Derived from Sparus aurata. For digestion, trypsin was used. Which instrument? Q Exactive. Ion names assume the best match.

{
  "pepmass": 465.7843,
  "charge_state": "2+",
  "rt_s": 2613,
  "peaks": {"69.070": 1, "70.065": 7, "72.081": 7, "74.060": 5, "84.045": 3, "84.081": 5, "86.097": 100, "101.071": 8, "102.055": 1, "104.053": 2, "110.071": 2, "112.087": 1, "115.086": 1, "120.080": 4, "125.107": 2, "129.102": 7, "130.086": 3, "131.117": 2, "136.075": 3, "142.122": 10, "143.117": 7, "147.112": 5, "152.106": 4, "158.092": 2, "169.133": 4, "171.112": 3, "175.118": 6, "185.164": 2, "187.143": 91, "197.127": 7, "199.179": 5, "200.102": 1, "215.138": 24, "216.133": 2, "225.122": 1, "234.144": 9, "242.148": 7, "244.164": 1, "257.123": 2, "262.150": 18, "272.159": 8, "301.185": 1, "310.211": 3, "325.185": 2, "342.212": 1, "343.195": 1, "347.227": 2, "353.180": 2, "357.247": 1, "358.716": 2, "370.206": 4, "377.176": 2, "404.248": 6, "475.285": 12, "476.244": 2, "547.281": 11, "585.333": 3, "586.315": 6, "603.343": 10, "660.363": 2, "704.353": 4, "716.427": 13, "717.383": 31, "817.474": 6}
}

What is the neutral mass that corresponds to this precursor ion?
From (m/z − 1.00728) × 2 we get 929.554 Da.

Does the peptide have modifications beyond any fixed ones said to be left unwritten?
Nope.

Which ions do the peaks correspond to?
86.097 [immonium L/I], 187.143 [a2], 215.138 [b2], 716.427 [y7], 475.285 [y5], 603.343 [y6], 234.144 [y2], 101.071 [immonium Q], 242.148 [internal IQ], 143.117 [internal GI-CO], 197.127 [b2-H2O], 129.102 [y1-H2O], 586.315 [y6-NH3], 817.474 [y8], 404.248 [y4], 84.081 [immonium K-NH3], 74.060 [immonium T], 147.112 [y1], 370.206 [internal IQAG], 171.112 [internal GI], 585.333 [y6-H2O], 130.086 [y1-NH3], 310.211 [b3-H2O], 84.045 [immonium Q-NH3], 325.185 [internal TIQ-H2O], 358.716 [y7++], 216.133 [y2-H2O], 257.123 [internal QAG], 347.227 [y3], 200.102 [internal QA], 343.195 [internal TIQ]

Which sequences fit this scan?
LTIQAGISK
Match confidence: 0.99